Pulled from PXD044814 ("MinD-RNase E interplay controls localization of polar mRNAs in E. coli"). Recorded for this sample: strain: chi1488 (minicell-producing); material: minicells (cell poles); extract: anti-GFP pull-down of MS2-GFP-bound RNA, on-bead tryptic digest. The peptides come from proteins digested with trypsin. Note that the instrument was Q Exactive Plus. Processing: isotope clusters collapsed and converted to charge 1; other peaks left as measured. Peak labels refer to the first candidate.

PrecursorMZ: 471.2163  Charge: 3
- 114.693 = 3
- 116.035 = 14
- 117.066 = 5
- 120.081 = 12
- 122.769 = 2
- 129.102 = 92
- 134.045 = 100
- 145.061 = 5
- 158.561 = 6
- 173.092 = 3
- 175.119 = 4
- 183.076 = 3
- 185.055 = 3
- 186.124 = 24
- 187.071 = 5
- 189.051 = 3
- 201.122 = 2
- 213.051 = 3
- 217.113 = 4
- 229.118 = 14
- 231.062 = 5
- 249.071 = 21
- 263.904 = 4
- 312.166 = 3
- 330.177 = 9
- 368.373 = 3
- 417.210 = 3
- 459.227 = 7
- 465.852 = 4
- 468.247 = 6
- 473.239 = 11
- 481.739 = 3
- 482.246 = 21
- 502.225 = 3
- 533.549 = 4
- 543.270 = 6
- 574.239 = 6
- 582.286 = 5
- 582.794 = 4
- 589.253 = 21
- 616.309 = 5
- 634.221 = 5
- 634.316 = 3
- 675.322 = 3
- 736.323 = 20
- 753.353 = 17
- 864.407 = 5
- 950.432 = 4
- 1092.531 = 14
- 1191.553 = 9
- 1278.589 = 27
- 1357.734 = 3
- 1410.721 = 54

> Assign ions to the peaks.
134.045	y(1) +D
249.071	y(2) +D
145.061	b(2) +SG
330.177	b(4) +GK
417.210	b(5) +S
589.253	b(7) +GD
736.323	b(8) +F
864.407	b(9) +K
482.246	b(10)++ +V
1092.531	b(11) +E
582.286	b(12)++ +A
1278.589	b(13) +D
116.035	y(1)-H2O
231.062	y(2)-H2O
312.166	b(4)-H2O
473.239	b(10)-H2O++
117.066	a(2)
186.124	int(GK)
187.071	int(AD)
201.122	int(VE-CO)
229.118	int(VE)
120.081	imm F

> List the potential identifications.
SGGKSGDFKVEADD
Reliability: 99%

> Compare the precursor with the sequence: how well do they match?
Calculated m/z: 471.2160; error: +0.5 ppm.